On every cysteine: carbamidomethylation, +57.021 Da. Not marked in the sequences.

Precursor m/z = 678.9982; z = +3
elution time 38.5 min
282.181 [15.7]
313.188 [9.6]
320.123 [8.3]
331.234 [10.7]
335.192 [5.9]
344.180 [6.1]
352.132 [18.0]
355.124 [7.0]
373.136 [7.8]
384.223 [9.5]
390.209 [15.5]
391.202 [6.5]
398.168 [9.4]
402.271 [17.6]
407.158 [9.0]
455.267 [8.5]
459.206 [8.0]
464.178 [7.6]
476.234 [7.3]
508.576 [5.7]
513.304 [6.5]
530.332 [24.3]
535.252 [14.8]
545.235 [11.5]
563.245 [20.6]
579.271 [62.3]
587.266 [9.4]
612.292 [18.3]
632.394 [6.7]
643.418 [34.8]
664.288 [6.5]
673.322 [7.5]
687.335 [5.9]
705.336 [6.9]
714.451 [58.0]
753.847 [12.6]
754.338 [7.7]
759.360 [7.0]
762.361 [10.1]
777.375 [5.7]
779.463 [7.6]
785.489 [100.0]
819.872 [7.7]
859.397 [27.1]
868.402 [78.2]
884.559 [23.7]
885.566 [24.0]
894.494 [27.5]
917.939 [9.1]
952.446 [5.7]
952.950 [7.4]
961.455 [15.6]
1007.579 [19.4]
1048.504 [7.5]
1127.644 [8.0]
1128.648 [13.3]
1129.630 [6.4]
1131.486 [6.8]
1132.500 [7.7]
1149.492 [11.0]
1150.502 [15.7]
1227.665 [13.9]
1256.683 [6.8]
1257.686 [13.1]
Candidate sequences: unidentified
Neutral mass: 2033.973 Da

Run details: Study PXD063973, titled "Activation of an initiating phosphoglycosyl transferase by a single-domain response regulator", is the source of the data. The sample originates from Myxococcus xanthus DK 1622. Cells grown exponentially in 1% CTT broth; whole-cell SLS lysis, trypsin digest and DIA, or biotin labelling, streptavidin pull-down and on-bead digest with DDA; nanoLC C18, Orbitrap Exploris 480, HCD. Experimental condition: strain: DK1622 background; material: cells. Protease for the digest: trypsin. Spectra from Orbitrap Exploris 480, fragmentation method HCD.